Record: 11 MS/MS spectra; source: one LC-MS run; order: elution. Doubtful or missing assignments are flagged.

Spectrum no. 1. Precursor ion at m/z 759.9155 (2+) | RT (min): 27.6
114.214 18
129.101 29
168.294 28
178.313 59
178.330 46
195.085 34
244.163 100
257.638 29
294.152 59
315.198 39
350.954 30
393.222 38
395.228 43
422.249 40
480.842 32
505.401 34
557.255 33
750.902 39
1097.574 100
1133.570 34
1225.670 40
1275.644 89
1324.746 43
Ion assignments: y2 = 244.163; y3 = 315.198; y11 = 1097.574; y12 = 1225.670; y13 = 1324.746; b2 = 195.085; b3 = 294.152; b4 = 422.249; b11 = 1133.570; b13 = 1275.644; y1-H2O = 129.101; prec-H2O²⁺ = 750.902
Best hit: HGVKPTAEELAAAPK
Match probability: 0.90
Chemical formula: C67H111N19O21
Matched intensity: 62%

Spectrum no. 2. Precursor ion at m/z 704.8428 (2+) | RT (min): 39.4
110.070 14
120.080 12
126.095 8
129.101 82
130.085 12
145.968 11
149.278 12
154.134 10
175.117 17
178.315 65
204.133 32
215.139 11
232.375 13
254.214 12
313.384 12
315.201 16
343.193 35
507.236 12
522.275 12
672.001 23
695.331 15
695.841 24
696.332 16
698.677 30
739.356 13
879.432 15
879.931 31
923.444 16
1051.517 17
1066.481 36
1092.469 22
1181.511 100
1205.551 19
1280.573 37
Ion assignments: y2 = 204.133; y10 = 1066.481; y11 = 1181.511; y12 = 1280.573; b3 = 343.193; b10 = 1092.469; b11 = 1205.551; y1-H2O = 129.101; y1-NH3 = 130.085; a3 = 315.201; prec-H2O²⁺ = 695.841; prec-NH3²⁺ = 696.332
Best hit: KVN[Deamidated]GMMTAEEIGK
Match probability: 0.90
Chemical formula: C58H101N15O21S2
Matched intensity: 53%

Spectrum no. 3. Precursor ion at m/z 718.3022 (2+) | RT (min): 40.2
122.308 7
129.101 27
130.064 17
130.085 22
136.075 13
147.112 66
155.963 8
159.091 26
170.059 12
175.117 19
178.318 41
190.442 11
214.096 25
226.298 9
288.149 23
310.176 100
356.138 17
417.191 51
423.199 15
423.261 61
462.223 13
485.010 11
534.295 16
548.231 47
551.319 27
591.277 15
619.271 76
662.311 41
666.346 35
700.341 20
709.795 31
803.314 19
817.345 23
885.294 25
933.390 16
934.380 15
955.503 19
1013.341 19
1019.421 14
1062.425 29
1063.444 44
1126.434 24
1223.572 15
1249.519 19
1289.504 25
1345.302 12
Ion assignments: y1 = 147.112; y2 = 310.176; y3 = 423.261; y4 = 551.319; y5 = 666.346; y6 = 817.345; y8 = 1019.421; b2 = 288.149; b3 = 417.191; b4 = 548.231; b5 = 619.271; b7 = 885.294; b8 = 1013.341; b9 = 1126.434; b10 = 1289.504; y1-H2O = 129.101; y1-NH3 = 130.085; y4-NH3 = 534.295; a5 = 591.277; prec-NH3²⁺ = 709.795; Imm-Y = 136.075
Best hit: RMEMAC[Trioxidation]DQLYK
Match probability: 0.90
Chemical formula: C57H94N16O21S3
Matched intensity: 61%

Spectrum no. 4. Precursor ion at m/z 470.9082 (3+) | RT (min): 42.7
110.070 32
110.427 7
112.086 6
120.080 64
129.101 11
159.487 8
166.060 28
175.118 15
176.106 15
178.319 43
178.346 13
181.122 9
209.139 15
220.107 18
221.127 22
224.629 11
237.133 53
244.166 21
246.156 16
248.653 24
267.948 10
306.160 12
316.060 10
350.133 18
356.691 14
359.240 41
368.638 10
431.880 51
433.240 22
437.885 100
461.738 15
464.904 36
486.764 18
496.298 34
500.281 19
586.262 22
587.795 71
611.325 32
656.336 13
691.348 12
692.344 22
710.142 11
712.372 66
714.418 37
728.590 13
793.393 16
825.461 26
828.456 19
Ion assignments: y1 = 175.118; y2 = 246.156; y3 = 359.240; y4 = 496.298; y4²⁺ = 248.653; y5 = 611.325; y6 = 712.372; y6²⁺ = 356.691; y7 = 825.461; y8²⁺ = 486.764; y10²⁺ = 587.795; y11³⁺ = 437.885; b2 = 237.133; b5 = 586.262; a2 = 209.139; prec-H2O³⁺ = 464.904; int(SN[Deamidated]F) = 350.133; Imm-H = 110.070; Imm-R-NH3 = 112.086; Imm-F = 120.080
Best hit: VHSN[Deamidated]FITDHLAR
Match probability: 0.95
Chemical formula: C62H95N19O19
Matched intensity: 59%

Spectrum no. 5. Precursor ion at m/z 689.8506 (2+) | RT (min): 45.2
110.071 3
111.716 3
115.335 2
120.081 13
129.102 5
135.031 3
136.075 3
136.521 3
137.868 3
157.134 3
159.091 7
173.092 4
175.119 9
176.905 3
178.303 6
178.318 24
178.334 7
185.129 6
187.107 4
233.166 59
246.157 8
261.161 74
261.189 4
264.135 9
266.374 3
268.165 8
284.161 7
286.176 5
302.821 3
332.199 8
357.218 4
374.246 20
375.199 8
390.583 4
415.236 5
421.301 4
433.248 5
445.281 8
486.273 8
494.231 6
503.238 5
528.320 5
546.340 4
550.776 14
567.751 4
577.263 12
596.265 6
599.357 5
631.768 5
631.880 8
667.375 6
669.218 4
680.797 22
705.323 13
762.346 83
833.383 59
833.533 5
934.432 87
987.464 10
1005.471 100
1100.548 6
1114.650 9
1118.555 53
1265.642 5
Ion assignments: y1 = 175.119; y2 = 246.157; y3 = 375.199; y5 = 577.263; y6 = 705.323; y7 = 762.346; y8 = 833.383; y9 = 934.432; y10 = 1005.471; y10²⁺ = 503.238; y11 = 1118.555; b2 = 261.161; b3 = 374.246; b4 = 445.281; y10-H2O = 987.464; y10-H2O²⁺ = 494.231; y11-H2O = 1100.548; y11-H2O²⁺ = 550.776; b5-H2O = 528.320; b6-H2O = 599.357; a2 = 233.166; int(IA-CO) = 157.134; int(AT) = 173.092; int(IA) = 185.129; int(FIA) = 332.199; int(IATA) = 357.218; int(FIAT) = 433.248; Imm-F = 120.081
Best hit: LFIATAGQSDEAR
Match probability: 0.99
Chemical formula: C59H95N17O21
Matched intensity: 76%

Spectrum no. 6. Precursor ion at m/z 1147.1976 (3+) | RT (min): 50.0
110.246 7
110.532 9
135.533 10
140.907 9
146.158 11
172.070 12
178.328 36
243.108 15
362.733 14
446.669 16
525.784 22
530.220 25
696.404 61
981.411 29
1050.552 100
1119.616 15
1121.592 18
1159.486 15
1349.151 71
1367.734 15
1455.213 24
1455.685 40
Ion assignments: y7 = 696.404; y10 = 1050.552; y10²⁺ = 525.784; y11 = 1121.592; y27²⁺ = 1349.151; y29²⁺ = 1455.213; b2 = 172.070; b3 = 243.108; b6 = 530.220; b24²⁺ = 1159.486
Best hit: NGASAEPDPPGFNHSEDPSPTAAAAPQEPPANIGK via the M+1 peak
Match probability: 0.60
Other possibilities: something unlisted (confidence 0.40)

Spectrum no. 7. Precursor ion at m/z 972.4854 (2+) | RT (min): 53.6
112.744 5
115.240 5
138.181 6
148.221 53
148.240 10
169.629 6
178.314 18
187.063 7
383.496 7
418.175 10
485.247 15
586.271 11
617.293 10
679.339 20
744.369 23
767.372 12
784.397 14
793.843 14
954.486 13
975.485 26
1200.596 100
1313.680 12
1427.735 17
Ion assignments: y6 = 679.339; y9 = 975.485; y11 = 1200.596; y12 = 1313.680; y13 = 1427.735; b5 = 418.175; b8 = 744.369
Best hit: MSGAAVNIPQPQAPYNASK
Match probability: 0.90
Chemical formula: C84H134N24O27S
Matched intensity: 51%

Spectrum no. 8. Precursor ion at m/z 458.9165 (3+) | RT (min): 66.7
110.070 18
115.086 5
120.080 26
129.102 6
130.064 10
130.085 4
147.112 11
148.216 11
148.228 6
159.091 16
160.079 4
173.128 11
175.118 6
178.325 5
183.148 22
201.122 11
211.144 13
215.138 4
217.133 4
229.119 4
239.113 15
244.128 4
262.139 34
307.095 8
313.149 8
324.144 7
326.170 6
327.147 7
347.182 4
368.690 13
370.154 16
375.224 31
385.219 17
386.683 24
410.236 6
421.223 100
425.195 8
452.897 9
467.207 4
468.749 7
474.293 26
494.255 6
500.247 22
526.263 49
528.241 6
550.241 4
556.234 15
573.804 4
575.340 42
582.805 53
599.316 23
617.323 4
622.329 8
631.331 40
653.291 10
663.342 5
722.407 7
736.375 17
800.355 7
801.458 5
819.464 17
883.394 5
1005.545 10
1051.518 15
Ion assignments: y1 = 175.118; y3 = 385.219; y4 = 500.247; y5 = 599.316; y6 = 736.375; y6²⁺ = 368.690; y8²⁺ = 468.749; y9 = 1051.518; y9²⁺ = 526.263; y10²⁺ = 582.805; y11²⁺ = 631.331; y11³⁺ = 421.223; b2 = 211.144; y10-H2O²⁺ = 573.804; y11-H2O²⁺ = 622.329; a2 = 183.148; int(PID) = 326.170; int(PIDSLH) = 663.342; Imm-H = 110.070
Best hit: LPIDSLHVDLD[Dehydrated]R
Match probability: 0.85
Other possibilities: something unlisted (confidence 0.15)
Chemical formula: C61H99N17O19
Matched intensity: 47%

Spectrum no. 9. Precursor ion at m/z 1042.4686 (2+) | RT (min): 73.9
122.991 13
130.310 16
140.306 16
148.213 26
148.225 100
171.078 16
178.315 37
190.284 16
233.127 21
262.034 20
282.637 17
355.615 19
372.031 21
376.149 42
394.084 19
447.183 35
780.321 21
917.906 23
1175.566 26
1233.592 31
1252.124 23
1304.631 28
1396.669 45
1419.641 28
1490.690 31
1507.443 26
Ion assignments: y11 = 1175.566; y12 = 1304.631; y13 = 1419.641; y14 = 1490.690; b3 = 376.149; b4 = 447.183; b7 = 780.321; a2 = 233.127
Best hit: PYDAFADEGADEEVVVETK
Match probability: 0.90
Chemical formula: C91H134N20O36
Matched intensity: 32%

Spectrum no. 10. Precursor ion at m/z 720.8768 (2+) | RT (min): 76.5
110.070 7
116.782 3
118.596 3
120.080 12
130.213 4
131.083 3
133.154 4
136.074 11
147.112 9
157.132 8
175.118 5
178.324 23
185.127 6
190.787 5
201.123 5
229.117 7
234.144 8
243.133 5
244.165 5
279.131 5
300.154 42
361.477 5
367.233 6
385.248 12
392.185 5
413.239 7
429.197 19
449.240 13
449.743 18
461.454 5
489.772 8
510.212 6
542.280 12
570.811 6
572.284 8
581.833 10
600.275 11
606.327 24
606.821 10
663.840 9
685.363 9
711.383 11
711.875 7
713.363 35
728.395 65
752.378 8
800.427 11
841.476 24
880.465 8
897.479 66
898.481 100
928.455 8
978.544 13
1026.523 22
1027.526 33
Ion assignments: y1 = 147.112; y2 = 234.144; y8 = 728.395; y9 = 841.476; y10 = 978.544; y10²⁺ = 489.772; y12²⁺ = 581.833; b3 = 392.185; b5 = 600.275; b6 = 713.363; a5 = 572.284; a6 = 685.363; prec-H2O²⁺ = 711.875; int(DLA) = 300.154; Imm-H = 110.070; Imm-Y = 136.074
Best hit: YDLAHLPSPAAASK
Match probability: 0.99
Chemical formula: C65H101N17O20
Matched intensity: 34%
Protein match: FGENESH: predicted gene_2.592 protein (FGENESH: predicted gene_2.592, A0A0K3CA84)
Organism: Rhodotorula toruloides

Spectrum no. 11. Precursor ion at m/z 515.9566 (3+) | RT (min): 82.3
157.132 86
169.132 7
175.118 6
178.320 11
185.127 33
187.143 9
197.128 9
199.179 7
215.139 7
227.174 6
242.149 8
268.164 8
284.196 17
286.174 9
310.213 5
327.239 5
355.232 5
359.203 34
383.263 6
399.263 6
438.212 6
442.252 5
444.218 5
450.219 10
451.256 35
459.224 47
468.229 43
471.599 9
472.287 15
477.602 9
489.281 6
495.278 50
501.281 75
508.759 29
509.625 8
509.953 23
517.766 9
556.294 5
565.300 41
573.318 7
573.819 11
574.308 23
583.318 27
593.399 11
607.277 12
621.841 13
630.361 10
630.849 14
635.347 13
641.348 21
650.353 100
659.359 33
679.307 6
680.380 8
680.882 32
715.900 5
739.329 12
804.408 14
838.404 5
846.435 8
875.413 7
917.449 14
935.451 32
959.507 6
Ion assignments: y1 = 175.118; y3 = 359.203; y4 = 472.287; y7 = 739.329; y8 = 838.404; y9 = 935.451; y9²⁺ = 468.229; y10²⁺ = 517.766; y11²⁺ = 574.308; y12²⁺ = 630.849; b2 = 185.127; b3 = 286.174; b4 = 399.263; y5-H2O = 607.277; y9-H2O = 917.449; y9-H2O²⁺ = 459.224; y10-H2O²⁺ = 508.759; y11-H2O²⁺ = 565.300; y12-H2O²⁺ = 621.841; b3-H2O = 268.164; b6-H2O = 593.399; a2 = 157.132; prec-H2O³⁺ = 509.953; int(VP-CO) = 169.132; int(LT-CO) = 187.143; int(VP) = 197.128; int(LL-CO) = 199.179; int(LT) = 215.139; int(LL) = 227.174; int(LVP) = 310.213
Best hit: ALTLLVPVGGELPSR with an aluminium ion in place of three protons (+23.958 Da) (unlocalised)
Match probability: 0.90

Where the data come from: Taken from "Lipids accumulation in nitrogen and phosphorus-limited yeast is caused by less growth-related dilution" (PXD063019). The study covers Yarrowia lipolytica and Rhodotorula toruloides. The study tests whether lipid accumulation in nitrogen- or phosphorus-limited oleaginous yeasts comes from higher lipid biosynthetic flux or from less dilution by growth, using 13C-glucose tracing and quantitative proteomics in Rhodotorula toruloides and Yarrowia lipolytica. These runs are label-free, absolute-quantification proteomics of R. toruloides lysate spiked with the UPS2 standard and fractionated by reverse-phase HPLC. Conditions of this sample: strain: IFO0880; material: cells; method: label-free data-dependent acquisition, Orbitrap Fusion Lumos. Digestion protease: trypsin. Fragmentation was carried out by HCD.